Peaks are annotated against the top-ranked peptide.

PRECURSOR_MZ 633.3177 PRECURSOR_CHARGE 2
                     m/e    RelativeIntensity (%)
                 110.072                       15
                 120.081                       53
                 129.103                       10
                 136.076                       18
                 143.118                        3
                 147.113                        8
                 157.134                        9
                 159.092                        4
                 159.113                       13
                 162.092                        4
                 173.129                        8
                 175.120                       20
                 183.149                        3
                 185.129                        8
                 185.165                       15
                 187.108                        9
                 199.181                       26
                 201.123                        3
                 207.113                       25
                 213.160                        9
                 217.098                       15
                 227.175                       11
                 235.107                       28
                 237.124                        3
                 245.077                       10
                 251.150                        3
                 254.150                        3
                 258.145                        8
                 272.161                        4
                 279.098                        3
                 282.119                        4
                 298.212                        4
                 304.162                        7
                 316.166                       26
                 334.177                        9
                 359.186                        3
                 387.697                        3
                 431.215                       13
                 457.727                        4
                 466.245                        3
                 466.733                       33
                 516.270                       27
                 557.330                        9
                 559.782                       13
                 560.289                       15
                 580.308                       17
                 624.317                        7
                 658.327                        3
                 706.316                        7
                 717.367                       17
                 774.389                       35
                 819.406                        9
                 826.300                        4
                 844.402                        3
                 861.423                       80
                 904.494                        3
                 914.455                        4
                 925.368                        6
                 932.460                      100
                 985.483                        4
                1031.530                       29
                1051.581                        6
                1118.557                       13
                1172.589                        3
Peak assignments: 110.072 (imm(H)), 120.081 (imm(F)), 136.076 (imm(Y)), 159.113 (internal SV-CO), 175.120 (y1), 187.108 (internal SV), 207.113 (a2), 217.098 (b2-H2O), 235.107 (b2), 251.150 (internal HL), 258.145 (internal SVA), 282.119 (internal SGH), 304.162 (y2), 316.166 (b3-H2O), 334.177 (b3), 359.186 (y5++), 387.697 (y6++), 431.215 (y7++), 457.727 (y8-H2O++), 466.733 (y8++), 516.270 (y9++), 559.782 (y10++), 560.289 (y10++ 13C), 580.308 (y4), 624.317 (prec-H2O++), 717.367 (y5), 774.389 (y6), 844.402 (y7-NH3), 861.423 (y7), 914.455 (y8-H2O), 932.460 (y8), 1031.530 (y9), 1118.557 (y10)
Best match: FSVASGHLYER, probability 99%
Calculated monoisotopic mass: 1264.6200 Da
Precursor mass error: +0.6 ppm
Bond coverage: 9 of 10
Precursor neutral mass: 1264.621 Da
Order not shown by the fragments: L8-Y9

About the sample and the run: The analysed material came from Homo sapiens. Fragmentation method: HCD.